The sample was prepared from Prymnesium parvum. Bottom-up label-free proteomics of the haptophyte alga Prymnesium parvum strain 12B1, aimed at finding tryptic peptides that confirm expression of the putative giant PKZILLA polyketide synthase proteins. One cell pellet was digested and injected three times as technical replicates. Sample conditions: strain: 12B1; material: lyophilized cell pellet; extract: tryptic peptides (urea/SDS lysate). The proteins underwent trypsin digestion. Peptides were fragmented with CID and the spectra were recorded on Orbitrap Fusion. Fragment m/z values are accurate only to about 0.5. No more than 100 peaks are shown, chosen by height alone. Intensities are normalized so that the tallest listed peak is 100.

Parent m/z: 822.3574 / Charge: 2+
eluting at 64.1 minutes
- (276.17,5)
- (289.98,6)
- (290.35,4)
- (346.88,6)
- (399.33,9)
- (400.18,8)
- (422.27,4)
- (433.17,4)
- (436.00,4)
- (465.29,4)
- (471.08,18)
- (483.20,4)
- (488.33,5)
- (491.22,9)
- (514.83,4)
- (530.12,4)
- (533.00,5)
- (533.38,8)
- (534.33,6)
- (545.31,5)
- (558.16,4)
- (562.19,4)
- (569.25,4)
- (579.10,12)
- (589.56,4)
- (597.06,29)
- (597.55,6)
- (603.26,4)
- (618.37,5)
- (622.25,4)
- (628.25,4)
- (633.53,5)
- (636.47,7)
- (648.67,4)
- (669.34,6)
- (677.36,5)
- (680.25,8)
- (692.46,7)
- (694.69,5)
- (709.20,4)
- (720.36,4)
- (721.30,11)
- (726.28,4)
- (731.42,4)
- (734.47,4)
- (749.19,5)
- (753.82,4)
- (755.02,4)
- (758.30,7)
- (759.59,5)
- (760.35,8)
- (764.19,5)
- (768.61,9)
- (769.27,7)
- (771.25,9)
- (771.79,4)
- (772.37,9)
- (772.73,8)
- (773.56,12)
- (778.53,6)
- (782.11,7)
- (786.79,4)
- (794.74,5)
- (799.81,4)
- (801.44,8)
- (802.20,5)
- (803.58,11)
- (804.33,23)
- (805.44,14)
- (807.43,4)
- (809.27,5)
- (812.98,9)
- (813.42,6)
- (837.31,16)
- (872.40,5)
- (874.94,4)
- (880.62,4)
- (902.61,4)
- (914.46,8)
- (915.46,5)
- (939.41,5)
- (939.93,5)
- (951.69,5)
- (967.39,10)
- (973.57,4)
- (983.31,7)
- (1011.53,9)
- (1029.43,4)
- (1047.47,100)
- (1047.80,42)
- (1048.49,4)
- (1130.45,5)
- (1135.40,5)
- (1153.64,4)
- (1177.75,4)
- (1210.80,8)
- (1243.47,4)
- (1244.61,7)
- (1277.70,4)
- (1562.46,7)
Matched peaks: 491.22 (y5), 677.36 (y7 +SV), 837.31 (y8 +C[Carbamidomethyl]), 1047.47 (y10 +PL), 597.06 (b5), 807.43 (b7 +PL), 967.39 (b8 +C[Carbamidomethyl]), 1029.43 (y10-H2O), 579.10 (b5-H2O), 1135.40 (b10-H2O), 569.25 (a5)
Possible peptides:
1) GC[Carbamidomethyl]ESYPLC[Carbamidomethyl]SVSAASR (0.99)
Modified residues: carbamidomethylation on C2 and carbamidomethylation on C8; Chemical formula: C66H106N20O25S2; Monoisotopic mass: 1642.7079 Da; Mass error: -4.7 ppm; Matched intensity: 25%; Cleavages seen: 4 of 14; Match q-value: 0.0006; Source protein: Methyltransferase type 11 domain-containing protein (AB1Y20_014685, A0AB34IC61)